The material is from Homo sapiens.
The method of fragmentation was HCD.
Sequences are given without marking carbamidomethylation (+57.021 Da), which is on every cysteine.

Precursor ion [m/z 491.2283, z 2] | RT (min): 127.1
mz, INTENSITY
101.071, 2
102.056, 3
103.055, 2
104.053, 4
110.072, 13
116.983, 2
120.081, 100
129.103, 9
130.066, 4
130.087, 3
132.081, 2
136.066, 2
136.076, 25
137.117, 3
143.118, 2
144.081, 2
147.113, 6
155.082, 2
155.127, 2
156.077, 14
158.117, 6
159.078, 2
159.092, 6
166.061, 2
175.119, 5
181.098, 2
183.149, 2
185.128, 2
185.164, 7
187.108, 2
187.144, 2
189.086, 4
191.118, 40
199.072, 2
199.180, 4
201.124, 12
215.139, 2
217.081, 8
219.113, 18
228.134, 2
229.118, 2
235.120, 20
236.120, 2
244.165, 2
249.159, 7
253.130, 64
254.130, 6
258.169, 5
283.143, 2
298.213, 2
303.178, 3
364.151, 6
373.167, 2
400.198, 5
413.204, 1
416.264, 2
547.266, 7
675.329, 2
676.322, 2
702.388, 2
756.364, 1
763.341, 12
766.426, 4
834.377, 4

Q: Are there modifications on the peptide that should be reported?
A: The answer is no.

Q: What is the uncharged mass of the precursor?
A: Mass (neutral) 980.442 Da, computed as (m/z − 1.00728) × 2.

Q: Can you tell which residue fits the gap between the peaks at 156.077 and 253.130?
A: A residue mass of 97.053, that of proline (P), matches the observed gap of 97.053.

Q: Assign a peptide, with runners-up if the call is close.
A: FASEFFPH (very strong)

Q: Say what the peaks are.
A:
m/z 102.056: immonium E
m/z 110.072: immonium H
m/z 120.081: immonium F
m/z 156.077: y1
m/z 159.078: internal AS
m/z 189.086: internal SE-CO
m/z 191.118: a2
m/z 199.072: internal SE-H2O
m/z 217.081: internal SE
m/z 219.113: b2
m/z 235.120: y2-H2O
m/z 253.130: y2
m/z 364.151: internal SEF
m/z 373.167: y6-H2O++
m/z 400.198: y3
m/z 547.266: y4
m/z 763.341: y6
m/z 834.377: y7